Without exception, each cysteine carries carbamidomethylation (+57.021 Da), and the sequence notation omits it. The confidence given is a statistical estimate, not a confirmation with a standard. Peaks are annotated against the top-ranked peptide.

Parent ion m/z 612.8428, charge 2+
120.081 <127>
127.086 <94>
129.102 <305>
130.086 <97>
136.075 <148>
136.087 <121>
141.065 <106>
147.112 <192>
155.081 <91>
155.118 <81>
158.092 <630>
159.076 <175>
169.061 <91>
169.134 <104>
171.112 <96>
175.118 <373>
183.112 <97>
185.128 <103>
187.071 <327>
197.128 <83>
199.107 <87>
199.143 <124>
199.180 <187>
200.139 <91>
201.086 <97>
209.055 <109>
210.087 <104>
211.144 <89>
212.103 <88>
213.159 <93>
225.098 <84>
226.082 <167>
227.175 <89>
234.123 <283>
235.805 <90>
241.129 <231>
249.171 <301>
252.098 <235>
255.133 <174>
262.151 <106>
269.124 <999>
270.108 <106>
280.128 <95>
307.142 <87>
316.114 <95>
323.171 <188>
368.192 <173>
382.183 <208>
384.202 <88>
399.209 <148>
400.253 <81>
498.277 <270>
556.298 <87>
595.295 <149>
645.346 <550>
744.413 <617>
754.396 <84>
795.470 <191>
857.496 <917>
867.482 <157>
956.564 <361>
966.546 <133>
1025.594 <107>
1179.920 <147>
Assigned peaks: 120.081 is imm F | 141.065 is b(1) | 158.092 is y(1)-NH3 | 175.118 is y(1) | 213.159 is internal VL | 225.098 is internal HS | 241.129 is a(2) | 252.098 is b(2)-NH3 | 262.151 is y(2) | 269.124 is b(2) | 368.192 is b(3) | 382.183 is y(3)-NH3 | 384.202 is internal FVH | 399.209 is y(3) | 498.277 is y(4) | 645.346 is y(5) | 744.413 is y(6) | 857.496 is y(7) | 956.564 is y(8)
Hits:
#1 (+26)-NQVLVFVHSR (highly likely)
Calculated mass: 1223.6775 Da; Error: -5.3 ppm; Share of listed intensity explained: 51%; Backbone bonds with an ion: 9 of 9; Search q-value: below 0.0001; Protein match: U5 small nuclear ribonucleoprotein 200 kDa helicase (SNRNP200, O75643); Residues: 719-728; Measured neutral mass: 1223.671 Da; Order not shown by the fragments: none

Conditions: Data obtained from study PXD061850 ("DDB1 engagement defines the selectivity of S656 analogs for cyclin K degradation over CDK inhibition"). The sample derives from Homo sapiens. The sample: strain: OCI-AML5; material: cells. The digest was prepared with trypsin. Tandem mass spectra were obtained on Q Exactive HF by means of HCD fragmentation.